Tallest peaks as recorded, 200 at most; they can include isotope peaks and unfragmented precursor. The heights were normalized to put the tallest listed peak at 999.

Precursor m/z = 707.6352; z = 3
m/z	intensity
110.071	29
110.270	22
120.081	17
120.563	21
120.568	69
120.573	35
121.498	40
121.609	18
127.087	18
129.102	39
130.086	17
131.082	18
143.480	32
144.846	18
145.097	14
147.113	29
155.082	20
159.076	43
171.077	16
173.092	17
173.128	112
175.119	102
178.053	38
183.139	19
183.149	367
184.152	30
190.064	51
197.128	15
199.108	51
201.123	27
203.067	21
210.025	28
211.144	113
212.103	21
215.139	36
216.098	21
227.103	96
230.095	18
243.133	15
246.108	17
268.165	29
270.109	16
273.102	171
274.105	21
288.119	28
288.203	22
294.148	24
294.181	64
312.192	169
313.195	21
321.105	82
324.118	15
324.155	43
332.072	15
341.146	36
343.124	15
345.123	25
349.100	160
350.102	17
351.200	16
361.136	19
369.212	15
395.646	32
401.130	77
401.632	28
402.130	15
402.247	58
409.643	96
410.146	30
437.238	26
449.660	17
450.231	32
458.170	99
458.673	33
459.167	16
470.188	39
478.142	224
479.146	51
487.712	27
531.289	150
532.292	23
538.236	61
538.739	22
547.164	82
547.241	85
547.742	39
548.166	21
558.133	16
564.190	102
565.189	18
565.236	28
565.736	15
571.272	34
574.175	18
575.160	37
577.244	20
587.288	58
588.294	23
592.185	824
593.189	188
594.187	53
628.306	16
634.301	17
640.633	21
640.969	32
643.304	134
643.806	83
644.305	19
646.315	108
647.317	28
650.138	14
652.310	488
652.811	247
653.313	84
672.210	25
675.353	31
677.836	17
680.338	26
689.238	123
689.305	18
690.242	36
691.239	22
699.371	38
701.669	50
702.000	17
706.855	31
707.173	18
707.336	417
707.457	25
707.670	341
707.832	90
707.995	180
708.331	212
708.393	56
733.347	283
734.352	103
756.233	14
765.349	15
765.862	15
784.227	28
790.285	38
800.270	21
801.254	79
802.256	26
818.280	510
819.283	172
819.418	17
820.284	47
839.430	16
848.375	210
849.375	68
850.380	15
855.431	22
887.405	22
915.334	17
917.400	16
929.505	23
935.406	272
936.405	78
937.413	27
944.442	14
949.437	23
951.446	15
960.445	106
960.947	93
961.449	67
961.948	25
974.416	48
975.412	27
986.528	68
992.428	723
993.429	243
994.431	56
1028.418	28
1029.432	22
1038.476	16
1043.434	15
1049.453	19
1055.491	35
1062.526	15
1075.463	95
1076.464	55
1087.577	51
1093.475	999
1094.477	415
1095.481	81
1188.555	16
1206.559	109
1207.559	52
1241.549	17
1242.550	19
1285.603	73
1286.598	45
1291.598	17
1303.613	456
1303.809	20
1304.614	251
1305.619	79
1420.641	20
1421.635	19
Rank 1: (+57.02)-C(+57.02)MENPEPITGSDSDENLR, about even, 50%; else C(+57.02)M(+57.02)ENPEPITGSDSDENLR, less likely, 20%; else another sequence or form, less likely, 30%
Localization is not certain.
Neutral mass: 2119.884 Da
Labelled peaks (best match): {"131.082": "TG-CO internal", "159.076": "TG internal", "175.119": "y1+", "183.149": "PI-CO internal", "184.152": "PI-CO internal iso1", "190.064": "a1+", "197.128": "IT-H2O internal", "199.108": "PE-CO internal", "203.067": "SD internal", "211.144": "PI internal", "212.103": "NP internal", "215.139": "IT internal", "227.103": "PE internal", "246.108": "TGS internal", "288.203": "y2+", "294.181": "PIT-H2O internal", "312.192": "PIT internal", "313.195": "PIT internal iso1", "321.105": "a2+", "324.155": "PEP internal", "341.146": "ENP internal", "349.100": "b2+", "350.102": "b2+ iso1", "361.136": "TGSD internal", "369.212": "PITG internal", "402.247": "y3+", "437.238": "PEPI internal", "470.188": "ENPE internal", "478.142": "b3+", "479.146": "b3+ iso1", "487.712": "y9-H2O++", "531.289": "y4+", "532.292": "y4+ iso1", "538.236": "y10-H2O++", "538.739": "y10-H2O++ iso1", "547.241": "y10++", "547.742": "y10++ iso1", "564.190": "a4+", "565.189": "a4+ iso1", "571.272": "PITGSD internal", "574.175": "b4-H2O+", "575.160": "b4-NH3+", "592.185": "b4+", "593.189": "b4+ iso1", "594.187": "b4+ iso2", "628.306": "y5-H2O+", "643.304": "y12-H2O++", "643.806": "y12-H2O++ iso1", "644.305": "y12-H2O++ iso2", "646.315": "y5+", "647.317": "y5+ iso1", "652.310": "y12++", "652.811": "y12++ iso1", "653.313": "y12++ iso2", "672.210": "b5-NH3+", "689.238": "b5+", "690.242": "b5+ iso1", "691.239": "b5+ iso2", "733.347": "y6+", "734.352": "y6+ iso1", "790.285": "a6+", "800.270": "b6-H2O+", "801.254": "b6-NH3+", "802.256": "b6-NH3+ iso1", "818.280": "b6+", "819.283": "b6+ iso1", "820.284": "b6+ iso2", "848.375": "y7+", "849.375": "y7+ iso1", "850.380": "y7+ iso2", "915.334": "b7+", "917.400": "y8-H2O+", "935.406": "y8+", "936.405": "y8+ iso1", "937.413": "y8+ iso2", "974.416": "y9-H2O+", "975.412": "y9-H2O+ iso1", "992.428": "y9+", "993.429": "y9+ iso1", "994.431": "y9+ iso2", "1028.418": "b8+", "1075.463": "y10-H2O+", "1076.464": "y10-H2O+ iso1", "1093.475": "y10+", "1094.477": "y10+ iso1", "1095.481": "y10+ iso2", "1188.555": "y11-H2O+", "1206.559": "y11+", "1207.559": "y11+ iso1", "1285.603": "y12-H2O+", "1286.598": "y12-H2O+ iso1", "1303.613": "y12+", "1304.614": "y12+ iso1", "1305.619": "y12+ iso2"}

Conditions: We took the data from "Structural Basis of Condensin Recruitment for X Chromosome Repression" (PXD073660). Species of origin: Caenorhabditis elegans. The sample: treatment: BS3 cross-linking; dose: 0.5 mM BS3; extract: in-gel trypsin digest of cross-linked bands. Cleaved with trypsin. Measurements were performed with Orbitrap Ascend as the instrument.